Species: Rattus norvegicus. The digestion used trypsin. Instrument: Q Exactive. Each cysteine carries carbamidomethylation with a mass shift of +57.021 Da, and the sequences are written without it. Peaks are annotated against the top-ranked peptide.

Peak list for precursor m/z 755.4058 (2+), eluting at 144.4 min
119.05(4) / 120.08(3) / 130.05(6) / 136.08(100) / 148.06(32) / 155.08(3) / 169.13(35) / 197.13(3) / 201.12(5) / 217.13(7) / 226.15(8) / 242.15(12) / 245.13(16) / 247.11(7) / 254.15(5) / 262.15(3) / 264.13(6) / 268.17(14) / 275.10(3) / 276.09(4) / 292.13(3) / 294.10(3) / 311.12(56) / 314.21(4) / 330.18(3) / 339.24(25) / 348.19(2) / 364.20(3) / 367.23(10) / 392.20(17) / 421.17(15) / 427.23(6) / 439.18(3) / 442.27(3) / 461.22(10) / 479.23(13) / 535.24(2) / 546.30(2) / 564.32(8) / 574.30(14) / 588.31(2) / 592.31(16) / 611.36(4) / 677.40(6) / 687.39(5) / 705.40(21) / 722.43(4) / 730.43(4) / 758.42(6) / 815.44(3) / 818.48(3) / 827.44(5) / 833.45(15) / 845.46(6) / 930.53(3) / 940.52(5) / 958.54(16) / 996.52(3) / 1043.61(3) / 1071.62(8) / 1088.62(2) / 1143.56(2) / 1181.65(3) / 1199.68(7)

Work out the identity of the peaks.
136.08	imm. Y
311.12	y(2)
169.13	int(PV-CO)
148.06	y(1)
339.24	a(4)
705.40	int(PFFSLL)
392.20	int(PFF)
958.54	b(9)
245.13	int(PF)
592.31	int(PFFSL)
421.17	y(3)-H2O
268.17	b(3)
479.23	int(PFFS)
242.15	int(LQ)
367.23	b(4)
1071.62	b(10)
1199.68	b(11)
217.13	int(PF-CO)
845.46	b(8)
130.05	y(1)-H2O
264.13	int(QY-CO)
758.42	b(7)
254.15	int(GPV)
201.12	int(SL)
827.44	b(8)-H2O
940.52	b(9)-H2O
611.36	b(6)
730.43	a(7)
314.21	int(SLL)
330.18	int(FSL-H2O)
197.13	int(PV)
155.08	int(GP)
120.08	imm. F
442.27	int(SLLQ)
439.18	y(3)
292.13	int(QY)
535.24	y(4)-NH3
348.19	int(FSL)

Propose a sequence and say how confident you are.
LGPVPFFSLLQYE (confidence 99%)

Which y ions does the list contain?
y1, y2 and y3.